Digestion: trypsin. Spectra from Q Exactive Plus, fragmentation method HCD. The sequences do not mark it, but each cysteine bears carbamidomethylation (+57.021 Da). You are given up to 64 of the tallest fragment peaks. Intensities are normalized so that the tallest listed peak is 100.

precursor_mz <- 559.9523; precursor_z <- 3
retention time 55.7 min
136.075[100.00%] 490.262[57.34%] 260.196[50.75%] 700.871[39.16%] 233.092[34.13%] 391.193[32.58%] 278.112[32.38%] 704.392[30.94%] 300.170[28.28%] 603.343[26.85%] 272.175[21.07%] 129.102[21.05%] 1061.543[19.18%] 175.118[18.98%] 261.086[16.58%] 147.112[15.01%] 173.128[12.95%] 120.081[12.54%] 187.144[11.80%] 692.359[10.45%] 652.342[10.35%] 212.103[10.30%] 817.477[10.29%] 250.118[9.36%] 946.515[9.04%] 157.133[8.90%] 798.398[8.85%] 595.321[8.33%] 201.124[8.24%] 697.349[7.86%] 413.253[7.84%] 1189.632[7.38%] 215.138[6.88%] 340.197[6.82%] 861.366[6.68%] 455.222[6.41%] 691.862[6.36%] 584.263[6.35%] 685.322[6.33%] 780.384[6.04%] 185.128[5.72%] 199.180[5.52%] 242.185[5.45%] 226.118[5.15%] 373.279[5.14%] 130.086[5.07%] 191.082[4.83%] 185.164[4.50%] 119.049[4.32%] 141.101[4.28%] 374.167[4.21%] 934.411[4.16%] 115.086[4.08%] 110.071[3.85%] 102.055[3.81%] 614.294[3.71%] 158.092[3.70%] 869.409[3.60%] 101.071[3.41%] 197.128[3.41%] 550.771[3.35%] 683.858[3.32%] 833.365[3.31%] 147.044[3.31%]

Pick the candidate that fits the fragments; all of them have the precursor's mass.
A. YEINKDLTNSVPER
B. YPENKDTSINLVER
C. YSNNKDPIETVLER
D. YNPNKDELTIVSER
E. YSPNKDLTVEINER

Option D.

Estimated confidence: confident
Peak assignments: 175.12 = y1; 391.19 = y3; 490.26 = y4; 603.34 = y5; 704.39 = y6; 817.48 = y7; 946.52 = y8; 1061.54 = y9; 1189.63 = y10; 595.32 = y10 2+; 652.34 = y11 2+; 700.87 = y12 2+; 278.11 = b2; 861.37 = b7; 158.09 = y1-NH3; 374.17 = y3-NH3; 691.86 = y12-H2O 2+; 692.36 = y12-NH3 2+; 261.09 = b2-NH3; 250.12 = a2; 187.14 = int(LT-CO); 197.13 = int(LT-H2O); 212.10 = int(NP); 215.14 = int(LT); 340.20 = int(PNK); 455.22 = int(PNKD); 584.26 = int(PNKDE); 697.35 = int(PNKDEL); 102.06 = immonium E; 136.08 = immonium Y